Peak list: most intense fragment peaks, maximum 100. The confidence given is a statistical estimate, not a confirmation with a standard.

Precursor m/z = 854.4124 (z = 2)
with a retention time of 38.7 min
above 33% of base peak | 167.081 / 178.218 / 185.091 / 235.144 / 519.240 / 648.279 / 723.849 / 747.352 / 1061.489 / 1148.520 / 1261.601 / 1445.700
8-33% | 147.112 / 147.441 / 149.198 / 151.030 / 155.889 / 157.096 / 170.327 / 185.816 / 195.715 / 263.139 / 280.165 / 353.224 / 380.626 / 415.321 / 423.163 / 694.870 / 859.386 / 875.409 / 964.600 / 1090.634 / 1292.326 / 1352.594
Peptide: VYPSLSWQVENEEK (confidence 99%)
Formula: C77H114N18O26; Theoretical neutral mass: 1706.8152 Da; Precursor error: -2.9 ppm; Share of listed intensity explained: 60%; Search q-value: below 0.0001; Protein: DUF3570 domain-containing protein (Fjoh_4468, A5FBF5); Residues: 117-130; Protein's organism: Flavobacterium johnsoniae
Fragment annotation: 147.112 -> y1 | 157.096 -> int PS-CO | 167.081 -> int PS-H2O | 185.091 -> int PS | 235.144 -> a2 | 263.139 -> b2 | 519.240 -> y4 | 648.279 -> y5 | 747.352 -> y6 | 875.409 -> y7 | 1061.489 -> y8 | 1148.520 -> y9 | 1261.601 -> y10 | 1445.700 -> y12

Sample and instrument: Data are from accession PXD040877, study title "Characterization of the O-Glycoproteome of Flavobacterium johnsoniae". The sample originates from Flavobacterium johnsoniae UW101. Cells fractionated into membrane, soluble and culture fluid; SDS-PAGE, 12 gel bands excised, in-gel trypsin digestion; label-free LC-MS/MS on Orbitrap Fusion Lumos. Recorded for this sample: strain: UW101; extract: SDS-PAGE gel bands, trypsin digest. Digested with trypsin. The instrument used was Orbitrap Fusion Lumos.